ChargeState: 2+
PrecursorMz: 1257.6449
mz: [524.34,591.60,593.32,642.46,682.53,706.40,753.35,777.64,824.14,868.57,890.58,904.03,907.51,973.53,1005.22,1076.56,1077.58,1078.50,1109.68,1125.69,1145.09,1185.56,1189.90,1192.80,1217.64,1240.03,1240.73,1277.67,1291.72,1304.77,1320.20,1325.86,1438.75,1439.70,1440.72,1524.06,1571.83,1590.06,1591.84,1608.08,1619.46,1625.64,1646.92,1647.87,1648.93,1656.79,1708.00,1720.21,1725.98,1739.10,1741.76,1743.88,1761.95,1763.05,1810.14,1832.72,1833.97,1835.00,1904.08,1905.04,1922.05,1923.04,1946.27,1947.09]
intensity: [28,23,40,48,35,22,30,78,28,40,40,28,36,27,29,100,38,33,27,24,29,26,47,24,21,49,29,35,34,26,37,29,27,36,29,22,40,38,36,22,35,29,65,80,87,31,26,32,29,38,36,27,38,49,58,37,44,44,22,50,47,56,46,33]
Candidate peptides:
1. IIAGDVLADGPSTDLGELALGQNM[Oxidation]K (confidence 50%)
2. ILAGDVLADGPSTDLGELALGQNM[Oxidation]K (confidence 50%)
What each peak is for the leading candidate: 593.32: y5; 706.40: y6; 777.64: y7; 890.58: y8; 1076.56: y10; 1189.90: y11; 1304.77: y12; 1590.06: y15; 1646.92: y16; 824.14: y16++; 1761.95: y17; 1832.72: y18; 1946.27: y19; 973.53: y19++; 682.53: b7; 753.35: b8; 868.57: b9; 1109.68: b12; 1325.86: b14; 1438.75: b15; 1922.05: b20; 1743.88: y17-H2O; 907.51: b10-H2O; 1192.80: b13-H2O; 1904.08: b20-H2O; 1077.58: y10 isotope; 1647.87: y16 isotope; 1763.05: y17 isotope; 1923.04: b20 isotope; 1947.09: y19 isotope

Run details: Species listed for the study: Bathymodiolus thermophilus and Bathymodiolus azoricus. The sample: material: gill tissue. The proteins were cleaved with trypsin. Fragment masses are of low resolution, good to about 0.5 m/z.